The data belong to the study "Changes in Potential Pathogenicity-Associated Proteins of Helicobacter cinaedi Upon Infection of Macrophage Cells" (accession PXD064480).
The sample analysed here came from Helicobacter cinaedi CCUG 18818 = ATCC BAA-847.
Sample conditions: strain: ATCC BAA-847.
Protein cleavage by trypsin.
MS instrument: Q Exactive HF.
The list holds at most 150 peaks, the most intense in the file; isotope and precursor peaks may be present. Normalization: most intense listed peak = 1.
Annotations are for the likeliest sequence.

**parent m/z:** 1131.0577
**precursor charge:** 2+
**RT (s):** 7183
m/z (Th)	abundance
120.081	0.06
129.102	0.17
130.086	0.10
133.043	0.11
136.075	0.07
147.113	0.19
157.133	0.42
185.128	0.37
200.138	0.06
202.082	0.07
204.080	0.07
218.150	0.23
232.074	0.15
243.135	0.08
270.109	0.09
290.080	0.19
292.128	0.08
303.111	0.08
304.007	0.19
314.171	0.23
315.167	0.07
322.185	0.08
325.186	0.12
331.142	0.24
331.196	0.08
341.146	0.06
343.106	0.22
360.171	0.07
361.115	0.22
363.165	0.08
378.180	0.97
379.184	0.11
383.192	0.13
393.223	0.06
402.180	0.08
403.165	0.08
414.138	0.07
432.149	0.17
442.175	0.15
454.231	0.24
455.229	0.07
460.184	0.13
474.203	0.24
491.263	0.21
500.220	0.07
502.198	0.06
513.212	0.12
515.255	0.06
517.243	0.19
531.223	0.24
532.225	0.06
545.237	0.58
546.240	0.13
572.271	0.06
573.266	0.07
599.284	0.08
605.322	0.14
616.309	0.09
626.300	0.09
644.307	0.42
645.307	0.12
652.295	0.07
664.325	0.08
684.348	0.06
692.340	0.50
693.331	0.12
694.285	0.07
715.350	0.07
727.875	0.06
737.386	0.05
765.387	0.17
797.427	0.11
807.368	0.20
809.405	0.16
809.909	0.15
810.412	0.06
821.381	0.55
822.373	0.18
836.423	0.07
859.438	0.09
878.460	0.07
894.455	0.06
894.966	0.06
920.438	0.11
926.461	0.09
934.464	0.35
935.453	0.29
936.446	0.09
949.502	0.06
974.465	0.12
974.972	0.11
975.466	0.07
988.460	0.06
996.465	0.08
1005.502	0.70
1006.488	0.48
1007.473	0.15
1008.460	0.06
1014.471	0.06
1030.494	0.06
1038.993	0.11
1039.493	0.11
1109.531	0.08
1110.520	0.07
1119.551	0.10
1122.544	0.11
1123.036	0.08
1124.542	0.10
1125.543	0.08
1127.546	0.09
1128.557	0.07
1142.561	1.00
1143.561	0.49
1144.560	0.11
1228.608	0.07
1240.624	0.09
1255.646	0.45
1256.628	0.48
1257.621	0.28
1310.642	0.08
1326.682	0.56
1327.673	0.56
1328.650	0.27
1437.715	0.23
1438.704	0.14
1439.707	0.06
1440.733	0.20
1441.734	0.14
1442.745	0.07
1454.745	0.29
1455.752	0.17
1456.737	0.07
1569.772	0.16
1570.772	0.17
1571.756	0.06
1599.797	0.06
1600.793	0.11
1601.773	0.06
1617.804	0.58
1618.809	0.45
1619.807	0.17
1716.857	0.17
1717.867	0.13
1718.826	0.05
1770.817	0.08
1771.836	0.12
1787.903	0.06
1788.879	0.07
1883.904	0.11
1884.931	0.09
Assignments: y1-H2O = 129.102; y1-NH3 = 130.086; imm(C(cam)) = 133.043; imm(Y) = 136.075; y1 = 147.113; a2 = 157.133; b2 = 185.128; y2-H2O = 200.138; internal SN = 202.082; internal C[+57.0215]A-CO = 204.080; y2 = 218.150; internal C[+57.0215]A = 232.074; internal IE = 243.135; internal EC[+57.0215] = 290.080; internal YQ = 292.128; b3 = 314.171; internal SNI = 315.167; internal ALH = 322.185; internal C[+57.0215]AV = 331.142; internal EC[+57.0215]A-H2O = 343.106; y3-H2O = 360.171; internal EC[+57.0215]A = 361.115; internal YQA = 363.165; y3 = 378.180; y3 isotope = 379.184; internal ALHA = 393.223; internal IEC[+57.0215] = 403.165; internal EC[+57.0215]AV = 460.184; b4 = 474.203; y4 = 491.263; a5 = 517.243; b5 = 545.237; b5 isotope = 546.240; a6 = 616.309; b6-H2O = 626.300; b6 = 644.307; b6 isotope = 645.307; b12++ = 664.325; y6 = 692.340; y13++ = 727.875; b7 = 807.368; y14++ = 809.405; y14++ isotope = 809.909; y14++ 2nd isotope = 810.412; y7 = 821.381; y16++ = 894.455; y8 = 934.464; y17++ = 974.465; y17++ isotope = 974.972; y17++ 2nd isotope = 975.466; b9-H2O = 988.460; y9 = 1005.502; y18++ = 1038.993; y18++ isotope = 1039.493; b10 = 1119.551; precursor-NH3++ = 1122.544; precursor-NH3++ isotope = 1123.036; y10-H2O = 1124.542; y10-H2O isotope = 1125.543; y10 = 1142.561; y10 isotope = 1143.561; y10 2nd isotope = 1144.560; y11 = 1255.646; y12 = 1326.682; y13-NH3 = 1437.715; b13 = 1440.733; b13 isotope = 1441.734; b13 2nd isotope = 1442.745; y13 = 1454.745; y13 isotope = 1455.752; b14 = 1569.772; b14 isotope = 1570.772; y14-H2O = 1599.797; y14 = 1617.804; y14 isotope = 1618.809; y14 2nd isotope = 1619.807; y15 = 1716.857; y15 isotope = 1717.867; y16 = 1787.903
Sequence: AIEC[+57.0215]AVYQALHAIESNIC[+57.0215]AK
Chance of being right: 0.99
Modified residues: carbamidomethylation on C4 and carbamidomethylation on C18
Formula: C97H157N27O31S2
Calculated monoisotopic mass: 2260.0980 Da
Organism: Helicobacter cinaedi